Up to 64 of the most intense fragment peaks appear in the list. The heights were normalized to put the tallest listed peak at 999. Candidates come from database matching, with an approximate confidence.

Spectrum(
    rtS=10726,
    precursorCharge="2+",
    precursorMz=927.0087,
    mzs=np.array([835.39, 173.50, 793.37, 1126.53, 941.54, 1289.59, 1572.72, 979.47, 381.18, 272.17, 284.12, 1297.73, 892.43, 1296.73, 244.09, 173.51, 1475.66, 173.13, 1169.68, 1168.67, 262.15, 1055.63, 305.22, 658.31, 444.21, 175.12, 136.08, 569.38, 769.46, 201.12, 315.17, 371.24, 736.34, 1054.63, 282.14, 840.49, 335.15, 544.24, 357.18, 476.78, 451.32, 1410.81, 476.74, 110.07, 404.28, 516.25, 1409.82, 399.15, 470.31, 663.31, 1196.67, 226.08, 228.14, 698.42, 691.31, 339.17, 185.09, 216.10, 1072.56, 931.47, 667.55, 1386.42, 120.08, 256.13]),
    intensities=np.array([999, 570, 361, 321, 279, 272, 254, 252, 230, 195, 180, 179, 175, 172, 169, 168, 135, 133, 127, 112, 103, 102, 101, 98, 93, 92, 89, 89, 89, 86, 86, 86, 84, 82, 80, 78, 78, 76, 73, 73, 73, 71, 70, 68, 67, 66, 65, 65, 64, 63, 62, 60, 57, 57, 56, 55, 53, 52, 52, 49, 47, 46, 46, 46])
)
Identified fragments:
175.12 y1
272.17 y2
371.24 y3
470.31 y4
569.38 y5
698.42 y6
769.46 y7
941.54 y9
1054.63 y10
1168.67 y11
1296.73 y12
1409.82 y13
201.12 b2
315.17 b3
444.21 b4
173.13 a2
339.17 NEL-H2O internal
357.18 NEL internal
1055.63 y10 isotope
1169.68 y11 isotope
1297.73 y12 isotope
1410.81 y13 isotope
Assignment: TVNELQNLTAAEVVVPR
Confidence: 0.99
Formula: C80H137N23O27
Calculated monoisotopic mass: 1852.0054 Da
Intensity explained: 28%
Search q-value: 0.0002
Organism: Mus musculus
Order taken from the database: T1-V2, T9-A10

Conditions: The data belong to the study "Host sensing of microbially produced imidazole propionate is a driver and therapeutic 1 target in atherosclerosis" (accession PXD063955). Sample from Mus musculus. Cells lysed in 2% SDS/TCEP buffer with protease and phosphatase inhibitors, boiled, clarified; protein digested and analysed by LC-MS/MS on an Orbitrap Fusion, likely isobaric-labelled multiplexes with peptide fractions. The protein sample was treated with trypsin for digestion. Acquisition details: instrument Orbitrap Fusion, fragmentation HCD.